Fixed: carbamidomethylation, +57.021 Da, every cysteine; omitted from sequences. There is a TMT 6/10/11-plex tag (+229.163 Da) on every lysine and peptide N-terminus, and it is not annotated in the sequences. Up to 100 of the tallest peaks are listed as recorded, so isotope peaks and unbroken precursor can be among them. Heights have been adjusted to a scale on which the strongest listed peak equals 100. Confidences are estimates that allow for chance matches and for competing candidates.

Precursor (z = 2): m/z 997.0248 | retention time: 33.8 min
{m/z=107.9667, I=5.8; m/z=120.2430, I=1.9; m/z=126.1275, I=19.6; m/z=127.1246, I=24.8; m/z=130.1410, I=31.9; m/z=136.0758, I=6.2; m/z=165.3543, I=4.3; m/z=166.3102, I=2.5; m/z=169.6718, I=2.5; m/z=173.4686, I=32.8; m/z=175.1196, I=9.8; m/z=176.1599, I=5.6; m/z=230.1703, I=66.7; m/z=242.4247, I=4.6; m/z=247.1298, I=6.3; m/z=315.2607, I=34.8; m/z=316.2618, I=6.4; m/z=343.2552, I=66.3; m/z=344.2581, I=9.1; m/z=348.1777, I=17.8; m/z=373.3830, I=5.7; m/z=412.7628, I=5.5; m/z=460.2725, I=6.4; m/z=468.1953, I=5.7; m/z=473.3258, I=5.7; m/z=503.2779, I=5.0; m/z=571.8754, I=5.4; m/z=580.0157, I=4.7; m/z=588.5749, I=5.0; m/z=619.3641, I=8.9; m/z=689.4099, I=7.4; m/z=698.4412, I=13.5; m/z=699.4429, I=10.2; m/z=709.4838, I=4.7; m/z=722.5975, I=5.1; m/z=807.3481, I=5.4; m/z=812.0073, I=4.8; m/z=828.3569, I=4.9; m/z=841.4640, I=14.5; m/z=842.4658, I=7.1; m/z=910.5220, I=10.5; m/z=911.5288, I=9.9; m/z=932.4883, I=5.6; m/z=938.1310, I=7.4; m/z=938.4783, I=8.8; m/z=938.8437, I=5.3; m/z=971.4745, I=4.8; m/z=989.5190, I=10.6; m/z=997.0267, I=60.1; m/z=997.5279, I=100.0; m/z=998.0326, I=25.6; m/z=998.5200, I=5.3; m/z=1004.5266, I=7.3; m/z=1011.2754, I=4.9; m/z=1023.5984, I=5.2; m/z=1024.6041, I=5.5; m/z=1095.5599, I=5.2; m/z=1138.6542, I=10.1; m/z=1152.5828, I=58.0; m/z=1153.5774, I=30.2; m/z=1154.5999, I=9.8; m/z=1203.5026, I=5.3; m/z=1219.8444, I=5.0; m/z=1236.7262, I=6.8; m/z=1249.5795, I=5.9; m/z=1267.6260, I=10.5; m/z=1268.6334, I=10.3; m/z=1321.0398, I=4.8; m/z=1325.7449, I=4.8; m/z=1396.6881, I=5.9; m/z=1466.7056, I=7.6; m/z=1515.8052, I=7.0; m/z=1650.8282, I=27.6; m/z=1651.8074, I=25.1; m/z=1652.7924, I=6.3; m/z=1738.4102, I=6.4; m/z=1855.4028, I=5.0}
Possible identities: {"IPSAGAN(+0.98)YGPFVEWVR": "secure"}
PTMs: deamidation on N7 | Chemical formula: C91[13C]4H138N21[15N]O25 | Calculated monoisotopic mass: 1992.0308 Da | Precursor error: +2.1 ppm | Explained intensity: 61% | Backbone bonds with an ion: 8 of 15 | From protein: Flagellar associated protein (CHLRE_02g077750v5, A0A2K3E094) | Protein's organism: Chlamydomonas reinhardtii | Observed mass: 1992.035 Da
Peak labels: 175.1196 -> y1, 460.2725 -> y3, 932.4883 -> y7, 989.5190 -> y8, 1152.5828 -> y9, 1267.6260 -> y10, 1466.7056 -> y13, 343.2552 -> b1, 841.4640 -> b7, 1004.5266 -> b8, 315.2607 -> a1, 997.0267 -> parent(2+), 136.0758 -> immonium Y, 230.1703 -> intact tag, 126.1275 -> reporter, 127.1246 -> reporter, 130.1410 -> reporter, 316.2618 -> a1 M+1, 344.2581 -> b1 M+1, 842.4658 -> b7 M+1, 997.5279 -> parent(2+) M+1, 998.0326 -> parent(2+) M+2, 1153.5774 -> y9 M+1, 1268.6334 -> y10 M+1

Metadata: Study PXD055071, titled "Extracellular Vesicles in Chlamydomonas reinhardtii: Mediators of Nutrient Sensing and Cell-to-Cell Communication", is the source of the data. The analysed material came from Chlamydomonas reinhardtii. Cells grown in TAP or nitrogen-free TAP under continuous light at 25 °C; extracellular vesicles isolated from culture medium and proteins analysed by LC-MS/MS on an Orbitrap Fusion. Recorded for this sample: material: extracellular vesicles from culture medium. Peptides were produced with trypsin as the protease. Measured on Orbitrap Fusion (HCD).